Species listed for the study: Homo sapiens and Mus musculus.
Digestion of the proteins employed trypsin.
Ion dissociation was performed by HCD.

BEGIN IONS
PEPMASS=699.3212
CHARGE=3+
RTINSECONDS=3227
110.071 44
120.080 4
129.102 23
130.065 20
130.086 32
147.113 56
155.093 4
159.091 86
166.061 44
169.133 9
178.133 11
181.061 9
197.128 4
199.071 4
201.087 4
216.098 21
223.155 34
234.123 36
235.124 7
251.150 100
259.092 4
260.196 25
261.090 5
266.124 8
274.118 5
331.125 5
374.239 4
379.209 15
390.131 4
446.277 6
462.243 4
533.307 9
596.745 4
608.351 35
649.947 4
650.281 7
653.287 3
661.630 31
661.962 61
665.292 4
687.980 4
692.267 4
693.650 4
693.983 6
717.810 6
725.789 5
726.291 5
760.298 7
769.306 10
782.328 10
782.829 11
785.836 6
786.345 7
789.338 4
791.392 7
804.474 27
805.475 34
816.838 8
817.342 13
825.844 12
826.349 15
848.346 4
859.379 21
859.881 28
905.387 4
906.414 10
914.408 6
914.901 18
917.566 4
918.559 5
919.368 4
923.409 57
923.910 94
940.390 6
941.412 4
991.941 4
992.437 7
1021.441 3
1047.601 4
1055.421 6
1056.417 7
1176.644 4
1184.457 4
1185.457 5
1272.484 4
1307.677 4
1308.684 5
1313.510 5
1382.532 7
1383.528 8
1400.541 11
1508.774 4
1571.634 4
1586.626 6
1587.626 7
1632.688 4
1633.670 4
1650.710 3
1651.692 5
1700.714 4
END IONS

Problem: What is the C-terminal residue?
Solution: K = lysine.

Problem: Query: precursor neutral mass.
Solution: That works out to 2094.942 Da: (m/z − 1.00728) × 3.

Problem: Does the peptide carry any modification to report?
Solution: None.

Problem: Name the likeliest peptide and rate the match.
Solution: LHQFFRDMDDEESWIK (confidence 99%)

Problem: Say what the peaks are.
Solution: 251.150 is b_2 | 923.910 is y_14^2+i | 159.091 is imm(W) | 661.962 is y_15^3+i | 923.409 is y_14^2 | 147.113 is y_1 | 110.071 is imm(H) | 223.155 is a_2 | 130.086 is y_1-NH3 | 661.630 is y_15^3 | 859.881 is y_13^2+i | 260.196 is y_2 | 129.102 is y_1-H2O | 859.379 is y_13^2 | 914.901 is y_14-NH3^2 | 379.209 is b_3 | 826.349 is b_13^2+i | 817.342 is b_13-H2O^2+i | 825.844 is b_13^2 | 782.829 is b_12^2+i | 782.328 is b_12^2 | 906.414 is y_7 | 533.307 is y_4 | 266.124 is internal HQ | 816.838 is b_13-H2O^2 | 791.392 is y_6 | 786.345 is y_12^2+i | 992.437 is y_15^2+i | 914.408 is y_14-H2O^2 | 717.810 is b_11^2 | 785.836 is y_12^2 | 693.983 is parent-NH3^3+i | 446.277 is y_3 | 274.118 is internal SW | 259.092 is internal EE | 1633.670 is b_13-NH3 | 120.080 is imm(F) | 693.650 is parent-NH3^3 | 991.941 is y_15^2 | 1700.714 is y_13-NH3 | 1021.441 is y_8 | 653.287 is b_10^2
Another precursor seems to contribute: SQDSGIAEMEELPVPHNIK [z=3] - 216.098 is b_2 | 331.125 is b_3 | 374.239 is y_3 | 608.351 is y_5 | 804.474 is y_7